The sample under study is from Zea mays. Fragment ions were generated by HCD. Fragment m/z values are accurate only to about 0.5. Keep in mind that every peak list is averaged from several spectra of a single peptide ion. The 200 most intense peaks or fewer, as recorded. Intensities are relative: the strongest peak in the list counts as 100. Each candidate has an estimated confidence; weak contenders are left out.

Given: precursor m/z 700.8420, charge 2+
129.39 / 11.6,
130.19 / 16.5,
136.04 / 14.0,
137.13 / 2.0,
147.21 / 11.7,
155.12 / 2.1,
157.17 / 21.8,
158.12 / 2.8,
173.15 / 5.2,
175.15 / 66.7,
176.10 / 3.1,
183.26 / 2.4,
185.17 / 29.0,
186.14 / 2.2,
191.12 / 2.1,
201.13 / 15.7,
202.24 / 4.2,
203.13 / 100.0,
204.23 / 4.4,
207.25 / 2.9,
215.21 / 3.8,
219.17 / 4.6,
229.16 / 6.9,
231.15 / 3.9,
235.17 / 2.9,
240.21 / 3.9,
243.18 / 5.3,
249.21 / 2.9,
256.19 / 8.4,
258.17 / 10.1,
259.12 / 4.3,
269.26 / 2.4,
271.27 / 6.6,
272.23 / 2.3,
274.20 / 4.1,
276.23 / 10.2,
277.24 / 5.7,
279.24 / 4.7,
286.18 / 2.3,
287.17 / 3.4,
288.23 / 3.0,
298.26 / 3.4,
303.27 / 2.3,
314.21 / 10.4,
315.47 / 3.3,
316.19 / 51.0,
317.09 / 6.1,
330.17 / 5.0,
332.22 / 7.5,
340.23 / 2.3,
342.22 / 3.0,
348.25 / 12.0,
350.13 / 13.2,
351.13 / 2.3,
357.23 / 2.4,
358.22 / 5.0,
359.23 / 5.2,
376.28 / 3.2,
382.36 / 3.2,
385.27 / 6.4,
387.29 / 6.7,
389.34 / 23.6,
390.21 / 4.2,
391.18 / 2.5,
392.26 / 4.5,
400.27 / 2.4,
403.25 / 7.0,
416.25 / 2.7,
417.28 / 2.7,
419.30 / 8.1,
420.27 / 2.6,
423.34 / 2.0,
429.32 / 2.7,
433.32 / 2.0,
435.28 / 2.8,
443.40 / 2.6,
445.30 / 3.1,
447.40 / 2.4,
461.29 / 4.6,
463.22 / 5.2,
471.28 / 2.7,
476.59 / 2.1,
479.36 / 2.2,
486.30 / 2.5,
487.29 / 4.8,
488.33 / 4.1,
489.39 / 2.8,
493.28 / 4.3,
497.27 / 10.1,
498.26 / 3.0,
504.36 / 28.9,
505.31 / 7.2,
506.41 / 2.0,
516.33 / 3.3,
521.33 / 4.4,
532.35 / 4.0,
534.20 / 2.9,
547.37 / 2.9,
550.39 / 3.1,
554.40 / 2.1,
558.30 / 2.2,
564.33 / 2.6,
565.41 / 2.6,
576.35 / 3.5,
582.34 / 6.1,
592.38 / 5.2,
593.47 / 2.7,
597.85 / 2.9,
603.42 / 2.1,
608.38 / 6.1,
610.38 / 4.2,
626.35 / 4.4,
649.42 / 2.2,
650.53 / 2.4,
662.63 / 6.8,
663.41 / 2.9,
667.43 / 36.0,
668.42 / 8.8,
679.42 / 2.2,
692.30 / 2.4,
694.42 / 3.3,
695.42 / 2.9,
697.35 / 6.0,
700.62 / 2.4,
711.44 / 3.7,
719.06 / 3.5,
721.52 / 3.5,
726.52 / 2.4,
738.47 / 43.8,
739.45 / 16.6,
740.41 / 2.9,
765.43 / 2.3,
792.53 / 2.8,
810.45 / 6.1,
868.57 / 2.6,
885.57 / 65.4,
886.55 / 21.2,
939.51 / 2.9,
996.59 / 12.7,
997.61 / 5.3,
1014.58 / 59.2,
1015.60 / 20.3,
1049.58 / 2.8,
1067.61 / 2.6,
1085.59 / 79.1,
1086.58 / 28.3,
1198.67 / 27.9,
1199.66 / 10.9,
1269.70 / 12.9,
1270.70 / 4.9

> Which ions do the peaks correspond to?
147.21 y1 +K | 276.23 y2 +E | 389.34 y3 +L | 504.36 y4 +D | 667.43 y5 +Y | 738.47 y6 +A | 885.57 y7 +F | 1014.58 y8 +E | 1085.59 y9 +A | 1198.67 y10 +L | 1269.70 y11 +A | 203.13 b2 +MA | 316.19 b3 +L | 387.29 b4 +A | 516.33 b5 +E | 130.19 y1-NH3 | 258.17 y2-H2O | 486.30 y4-H2O | 487.29 y4-NH3 | 649.42 y5-H2O | 996.59 y8-H2O | 1067.61 y9-H2O | 185.17 b2-H2O | 298.26 b3-H2O | 175.15 a2 | 136.04 imm(Y) | 390.21 y3 iso1 | 505.31 y4 iso1 | 668.42 y5 iso1 | 739.45 y6 iso1 | 886.55 y7 iso1 | 1015.60 y8 iso1 | 1086.58 y9 iso1 | 1199.66 y10 iso1 | 1270.70 y11 iso1

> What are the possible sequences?
MALAEFAYDLEK
P(correct): 99%

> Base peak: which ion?
m/z 203.13, ion b2, the first 2 residues (MA), charge 1+.

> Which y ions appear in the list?
y1, y2, y3, y4, y5, y6, y7, y8, y9, y10 and y11.

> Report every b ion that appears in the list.
b2, b3, b4 and b5.

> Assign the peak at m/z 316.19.
m/z: 316.19 | Ion: b3 | Description: the first 3 residues (MAL), charge 1+